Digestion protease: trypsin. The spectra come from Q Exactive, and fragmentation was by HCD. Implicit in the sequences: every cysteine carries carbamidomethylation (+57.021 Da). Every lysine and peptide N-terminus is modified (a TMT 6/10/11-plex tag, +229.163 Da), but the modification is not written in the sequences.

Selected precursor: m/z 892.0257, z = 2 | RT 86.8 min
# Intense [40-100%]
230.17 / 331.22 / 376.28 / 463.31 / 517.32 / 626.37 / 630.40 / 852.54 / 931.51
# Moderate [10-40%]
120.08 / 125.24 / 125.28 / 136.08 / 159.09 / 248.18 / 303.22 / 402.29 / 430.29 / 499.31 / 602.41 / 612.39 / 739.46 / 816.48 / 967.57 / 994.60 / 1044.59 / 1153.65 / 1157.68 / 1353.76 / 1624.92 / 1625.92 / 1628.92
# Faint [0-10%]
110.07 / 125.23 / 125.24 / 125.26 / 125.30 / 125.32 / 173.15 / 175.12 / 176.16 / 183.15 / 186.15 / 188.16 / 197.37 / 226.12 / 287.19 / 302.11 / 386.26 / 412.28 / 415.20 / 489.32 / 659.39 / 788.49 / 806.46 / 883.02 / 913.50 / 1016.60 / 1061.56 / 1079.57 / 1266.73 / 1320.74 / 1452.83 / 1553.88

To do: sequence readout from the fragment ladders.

Given a precursor m/z of 892.0257 and a charge of 2+, the neutral mass equals 1782.037 Da.

The y ions, taken from the C-terminus, build up from water plus a proton (19.018):
y1 376.28: +357.26 = K(+229.16)
y2 463.31: +87.03 = S
y3 626.37: +163.06 = Y
y4 739.46: +113.09 = L/I
y5 852.54: +113.08 = L/I
y6 967.57: +115.03 = D
y7 1153.65: +186.08 = W
y8 1266.73: +113.08 = L/I
y9 1353.76: +87.03 = S
y10 1452.83: +99.07 = V
Interval from the last y ion to the full peptide (MH+): 330.21 = T with the terminal +229.16

b ions read from the N-terminal end; the starting point is a proton (1.007):
b1 331.22: +330.21 = T with the terminal +229.16
b2 430.29: +99.07 = V
b3 517.32: +87.03 = S
b4 630.40: +113.08 = L/I
b5 816.48: +186.08 = W
b6 931.51: +115.03 = D
b7 1044.59: +113.08 = L/I
b8 1157.68: +113.09 = L/I
b9 1320.74: +163.06 = Y
MH+ - H2O - last b ion: 444.29 = a mass that would fit K(+229.16) + S

The matching sequence is TVSLWDLLYSK, which has a calculated mass of 1782.033 Da. Caveat: nothing in these steps tells L from I.

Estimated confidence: 99%
Labelled peaks:
m/z 136.08: Y immonium
m/z 159.09: W immonium
m/z 230.17: whole tag
m/z 302.11: int WD
m/z 303.22: a1
m/z 331.22: b1
m/z 376.28: y1
m/z 402.29: a2
m/z 412.28: b2-H2O
m/z 415.20: int LWD
m/z 430.29: b2
m/z 463.31: y2
m/z 489.32: a3
m/z 499.31: b3-H2O
m/z 517.32: b3
m/z 602.41: a4
m/z 612.39: b4-H2O
m/z 626.37: y3
m/z 630.40: b4
m/z 739.46: y4
m/z 788.49: a5
m/z 816.48: b5
m/z 852.54: y5
m/z 883.02: precursor-H2O 2+
m/z 913.50: b6-H2O
m/z 931.51: b6
m/z 967.57: y6
m/z 1016.60: a7
m/z 1044.59: b7
m/z 1153.65: y7
m/z 1157.68: b8
m/z 1266.73: y8
m/z 1320.74: b9
m/z 1353.76: y9
m/z 1452.83: y10